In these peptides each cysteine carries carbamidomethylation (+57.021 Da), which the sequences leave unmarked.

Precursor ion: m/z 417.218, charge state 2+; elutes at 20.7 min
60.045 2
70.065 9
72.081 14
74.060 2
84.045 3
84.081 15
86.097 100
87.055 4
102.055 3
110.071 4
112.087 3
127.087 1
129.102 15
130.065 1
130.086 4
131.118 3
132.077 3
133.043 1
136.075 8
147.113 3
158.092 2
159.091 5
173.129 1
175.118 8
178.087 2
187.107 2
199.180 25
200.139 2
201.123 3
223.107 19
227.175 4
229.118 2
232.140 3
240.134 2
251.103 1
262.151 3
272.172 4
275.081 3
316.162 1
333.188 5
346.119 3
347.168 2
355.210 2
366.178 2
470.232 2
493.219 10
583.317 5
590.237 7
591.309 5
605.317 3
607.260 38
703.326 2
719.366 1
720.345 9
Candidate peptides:
#1 LLNCASR - almost certain, 99%
Modified residues: only the fixed ones
Matched intensity: 59%
Cleavages seen: 6 of 6
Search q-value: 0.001
Precursor neutral mass: 832.421 Da
Order not fixed by the main ion series: none
Annotation: Imm-S = 60.045, Imm-L/I = 86.097, Imm-N = 87.055, Imm-R-NH3 = 112.087, Imm-C(cam) = 133.043, y1-NH3 = 158.092, y1 = 175.118, a2 = 199.180, b2 = 227.175, y2 = 262.151, NC internal = 275.081, y3-NH3 = 316.162, y3 = 333.188, NCA internal = 346.119, y4 = 493.219, y5-NH3 = 590.237, y5 = 607.260, y6 = 720.345

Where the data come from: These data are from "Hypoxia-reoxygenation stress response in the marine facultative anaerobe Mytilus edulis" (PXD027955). Species sampled: Mytilus edulis. Sample conditions: material: digestive gland mitochondria; extract: phosphoprotein enrichment; treatment: hypoxia-reoxygenation (10 min anoxia, 15 min reoxygenation). The peptides come from proteins digested with trypsin. Source instrument: Q Exactive.